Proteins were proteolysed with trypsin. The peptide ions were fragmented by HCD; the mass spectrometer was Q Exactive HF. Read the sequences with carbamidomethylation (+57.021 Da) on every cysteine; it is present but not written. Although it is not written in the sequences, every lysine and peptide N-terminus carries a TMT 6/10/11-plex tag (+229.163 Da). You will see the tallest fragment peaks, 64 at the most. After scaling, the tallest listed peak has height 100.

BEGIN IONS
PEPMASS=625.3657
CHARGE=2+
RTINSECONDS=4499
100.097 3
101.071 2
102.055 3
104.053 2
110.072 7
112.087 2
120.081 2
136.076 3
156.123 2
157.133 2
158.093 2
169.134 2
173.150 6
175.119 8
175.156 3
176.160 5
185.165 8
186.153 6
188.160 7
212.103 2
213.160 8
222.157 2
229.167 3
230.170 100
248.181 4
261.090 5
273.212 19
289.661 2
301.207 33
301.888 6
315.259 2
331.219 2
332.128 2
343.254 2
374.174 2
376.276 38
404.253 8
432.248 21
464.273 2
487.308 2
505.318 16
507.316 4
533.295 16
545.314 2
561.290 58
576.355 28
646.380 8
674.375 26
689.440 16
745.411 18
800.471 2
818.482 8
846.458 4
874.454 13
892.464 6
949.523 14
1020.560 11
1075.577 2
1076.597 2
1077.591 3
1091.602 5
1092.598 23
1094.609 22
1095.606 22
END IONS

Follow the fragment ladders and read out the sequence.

Since the precursor at m/z 625.3657 has charge 2+, its neutral mass is 1248.717 Da.

y ions, from the C-terminus, starting at water plus a proton (19.018):
y1 376.276: +357.258 = K(+229.16)
y2 505.318: +129.042 = E
y3 576.355: +71.037 = A
y4 689.440: +113.085 = L/I
y5 818.482: +129.042 = E
y6 949.523: +131.041 = M
Last y ion to MH+: 300.20 = A with the terminal +229.16

We read the b series from the N-terminus, starting from a proton (1.007):
b1 301.207: +300.200 = A with the terminal +229.16
b2 432.248: +131.041 = M
b3 561.290: +129.042 = E
b4 674.375: +113.085 = L/I
b5 745.411: +71.036 = A
b6 874.454: +129.043 = E
Going from the last b ion to the whole peptide (MH+ minus water): 357.26 = K(+229.16)

Sequence matched: AMEIAEK (theoretical mass 1248.715 Da). Telling L from I takes more than these masses.

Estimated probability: 99%
Fragment annotation: 376.276 (y1), 505.318 (y2), 576.355 (y3), 689.440 (y4), 818.482 (y5), 949.523 (y6), 301.207 (b1), 432.248 (b2), 561.290 (b3), 674.375 (b4), 745.411 (b5), 874.454 (b6), 487.308 (y2-18), 800.471 (y5-18), 273.212 (a1), 404.253 (a2), 533.295 (a3), 646.380 (a4), 846.458 (a6), 261.090 (int ME), 374.174 (int MEI), 102.055 (Imm-E), 104.053 (Imm-M), 230.170 (tag ion)